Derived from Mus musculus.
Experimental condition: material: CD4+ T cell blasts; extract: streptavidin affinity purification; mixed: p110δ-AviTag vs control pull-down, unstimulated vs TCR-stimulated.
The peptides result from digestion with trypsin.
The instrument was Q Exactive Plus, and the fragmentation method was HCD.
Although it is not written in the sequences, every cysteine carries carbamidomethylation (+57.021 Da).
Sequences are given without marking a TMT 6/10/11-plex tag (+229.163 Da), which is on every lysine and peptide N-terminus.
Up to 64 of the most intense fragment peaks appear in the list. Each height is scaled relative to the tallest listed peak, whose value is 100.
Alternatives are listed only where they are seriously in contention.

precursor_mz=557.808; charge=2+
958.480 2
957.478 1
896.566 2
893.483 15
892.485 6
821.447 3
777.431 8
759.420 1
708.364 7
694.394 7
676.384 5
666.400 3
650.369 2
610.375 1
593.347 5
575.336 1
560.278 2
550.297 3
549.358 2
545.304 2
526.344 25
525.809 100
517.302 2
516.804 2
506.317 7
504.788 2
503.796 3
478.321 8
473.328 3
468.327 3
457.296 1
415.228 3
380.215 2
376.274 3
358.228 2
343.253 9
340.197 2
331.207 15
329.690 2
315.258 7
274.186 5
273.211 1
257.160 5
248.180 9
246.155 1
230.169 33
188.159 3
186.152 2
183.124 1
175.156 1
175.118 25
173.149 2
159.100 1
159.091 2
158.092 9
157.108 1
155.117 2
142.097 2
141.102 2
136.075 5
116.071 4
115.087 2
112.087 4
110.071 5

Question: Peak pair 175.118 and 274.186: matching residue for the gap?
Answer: Spacing 99.068 -> valine (V), residue mass 99.068.

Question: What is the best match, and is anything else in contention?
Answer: {"LYSTM[+15.9949]VR": "99%"}

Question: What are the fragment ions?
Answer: 112.087 (R-NH3 immonium), 136.075 (Y immonium), 157.108 (y1-H2O), 158.092 (y1-NH3), 175.118 (y1), 230.169 (whole tag), 257.160 (y2-NH3), 274.186 (y2), 315.258 (a1), 343.253 (b1), 478.321 (a2), 506.317 (b2), 525.809 (prec-CH4SO++), 545.304 (y5-CH4SO), 575.336 (b3-H2O), 593.347 (b3), 666.400 (a4), 676.384 (b4-H2O), 694.394 (b4), 708.364 (y6-CH4SO), 777.431 (b5-CH4SO)

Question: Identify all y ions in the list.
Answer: y1 and y2.

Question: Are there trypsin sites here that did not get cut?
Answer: It has none.